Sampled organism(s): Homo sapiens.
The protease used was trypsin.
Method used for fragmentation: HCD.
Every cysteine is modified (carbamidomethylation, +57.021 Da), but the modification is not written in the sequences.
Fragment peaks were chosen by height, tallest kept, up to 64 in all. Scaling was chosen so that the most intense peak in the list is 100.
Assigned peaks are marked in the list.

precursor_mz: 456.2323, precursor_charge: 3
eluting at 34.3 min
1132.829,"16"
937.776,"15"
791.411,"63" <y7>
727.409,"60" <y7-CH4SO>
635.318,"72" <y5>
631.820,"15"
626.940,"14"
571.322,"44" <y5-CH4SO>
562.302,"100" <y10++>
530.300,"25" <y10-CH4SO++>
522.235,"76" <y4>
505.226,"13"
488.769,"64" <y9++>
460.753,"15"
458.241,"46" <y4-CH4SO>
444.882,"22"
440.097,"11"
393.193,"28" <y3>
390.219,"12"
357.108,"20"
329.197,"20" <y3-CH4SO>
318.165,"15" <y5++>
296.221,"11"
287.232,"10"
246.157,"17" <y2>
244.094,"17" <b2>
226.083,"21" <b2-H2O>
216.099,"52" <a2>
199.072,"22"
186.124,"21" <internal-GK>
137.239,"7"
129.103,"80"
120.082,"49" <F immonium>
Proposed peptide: NEFGKGVLEM(+15.99)AR (99%)
PTMs: oxidation on M10
Theoretical neutral mass: 1365.6711 Da
Matched intensity: 74%
Protein match: Fibronectin type 3 and ankyrin repeat domains protein 1 (FANK1, Q8TC84)
Residues: 308-319
Observed mass: 1365.675 Da